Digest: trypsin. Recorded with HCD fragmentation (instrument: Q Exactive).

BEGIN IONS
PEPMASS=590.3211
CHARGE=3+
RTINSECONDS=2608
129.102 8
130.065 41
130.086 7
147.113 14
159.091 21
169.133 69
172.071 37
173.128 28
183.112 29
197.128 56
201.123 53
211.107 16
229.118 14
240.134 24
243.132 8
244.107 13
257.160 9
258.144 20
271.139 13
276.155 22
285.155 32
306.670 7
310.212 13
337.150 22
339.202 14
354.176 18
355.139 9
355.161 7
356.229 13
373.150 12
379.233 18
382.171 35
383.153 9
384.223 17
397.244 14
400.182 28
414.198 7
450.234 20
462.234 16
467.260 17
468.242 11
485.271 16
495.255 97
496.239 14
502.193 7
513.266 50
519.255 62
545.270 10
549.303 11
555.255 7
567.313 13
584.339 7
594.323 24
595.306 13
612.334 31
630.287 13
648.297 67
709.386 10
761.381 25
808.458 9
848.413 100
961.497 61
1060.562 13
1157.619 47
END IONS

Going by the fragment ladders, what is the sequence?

Neutral mass 1767.941 Da (precursor m/z 590.3211, 3+).

y series from the C-terminal end, starting value H2O + H+ (19.018):
y1 147.113: +128.095 = K
y2 276.155: +129.042 = E
y3 462.234: +186.079 = W
y4 519.255: +57.021 = G
y5 648.297: +129.042 = E
y6 761.381: +113.084 = L/I
y7 848.413: +87.032 = S
y8 961.497: +113.084 = L/I
y9 1060.562: +99.065 = V
y10 1157.619: +97.057 = P
The whole peptide (MH+) lies 611.33 above the last y ion, matching a gap (residues unknown)

b ladder (N-terminus first), start = proton (1.007):
b2 229.118: +228.111 = maybe D + L/I, or E + V, or M + P; order not shown
b4 400.182: +171.064 = maybe G + N; order not shown
b5 513.266: +113.084 = L/I
b6 612.334: +99.068 = V
b7 709.386: +97.052 = P
b8 808.458: +99.072 = V

Partial sequence: [gap 228.111][gap 171.064]LVPVLSLEGWEK. Leu and Ile weigh the same, so both are written L.

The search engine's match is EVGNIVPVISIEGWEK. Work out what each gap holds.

Gap 228.111 -> EV (228.111)
Gap 171.064 -> GN (171.064)
The whole peptide comes to 1767.941 Da, against 1767.941 measured.

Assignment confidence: firm, 99%
Matched peaks: 147.113 y(1); 276.155 y(2); 462.234 y(3); 519.255 y(4); 648.297 y(5); 761.381 y(6); 848.413 y(7); 961.497 y(8); 1060.562 y(9); 1157.619 y(10); 229.118 b(2); 400.182 b(4); 513.266 b(5); 612.334 b(6); 709.386 b(7); 808.458 b(8); 129.102 y(1)-H2O; 130.086 y(1)-NH3; 630.287 y(5)-H2O; 211.107 b(2)-H2O; 382.171 b(4)-H2O; 383.153 b(4)-NH3; 495.255 b(5)-H2O; 496.239 b(5)-NH3; 594.323 b(6)-H2O; 595.306 b(6)-NH3; 201.123 a(2); 258.144 a(3); 485.271 a(5); 584.339 a(6); 169.133 internal-VP-CO; 172.071 internal-GN; 197.128 internal-VP; 243.132 internal-IE; 244.107 internal-GW; 271.139 internal-VGN; 285.155 internal-GNI; 310.212 internal-IVP; 355.139 internal-EGW-H2O; 373.150 internal-EGW; 384.223 internal-VGNI; 397.244 internal-PVIS; 502.193 internal-EGWE; 159.091 W immonium